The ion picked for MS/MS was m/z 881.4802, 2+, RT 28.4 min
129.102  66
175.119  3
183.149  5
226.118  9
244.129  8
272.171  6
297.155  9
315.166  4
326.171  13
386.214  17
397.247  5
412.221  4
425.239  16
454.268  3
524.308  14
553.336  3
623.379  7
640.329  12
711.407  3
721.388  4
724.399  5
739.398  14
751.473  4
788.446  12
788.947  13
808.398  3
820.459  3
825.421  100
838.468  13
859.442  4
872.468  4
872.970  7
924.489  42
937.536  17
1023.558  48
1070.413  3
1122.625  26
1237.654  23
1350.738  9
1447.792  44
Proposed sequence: ADKPLDVVVPNLDNPR
ID confidence: secure
PTMs: none
Elemental formula: C77H128N22O25
Theoretical neutral mass: 1760.9421 Da
Precursor error: +2.1 ppm
Matched intensity: 84%
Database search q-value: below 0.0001
Taxon: Akkermansia muciniphila
Peak labels: y1 175.119, internal DK 244.129, y2 272.171, b3-H2O 297.155, b3 315.166, internal PLD 326.171, y3 386.214, b4 412.221, internal PLDV 425.239, internal DKPL 454.268, internal PLDVV 524.308, internal PLDVVV 623.379, b6 640.329, a7 711.407, b7-H2O 721.388, y13²⁺ 724.399, b7 739.398, y14²⁺ 788.446, y14²⁺ M+1 788.947, y7-NH3 808.398, b8-H2O 820.459, y7 825.421, b8 838.468, precursor-H2O²⁺ 872.468, precursor-NH3²⁺ 872.970, y8 924.489, b9 937.536, y9 1023.558, y10 1122.625, y11 1237.654, y12 1350.738, y13 1447.792

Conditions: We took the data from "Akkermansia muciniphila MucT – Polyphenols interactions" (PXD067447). Origin (species): Akkermansia muciniphila ATCC BAA-835. Experimental condition: strain: MucT (ATCC BAA-835); material: cells; medium: basal medium; treatment: vehicle control; time: 21 h. Protein cleavage by trypsin. Instrument = Orbitrap Exploris 480; fragmentation = HCD.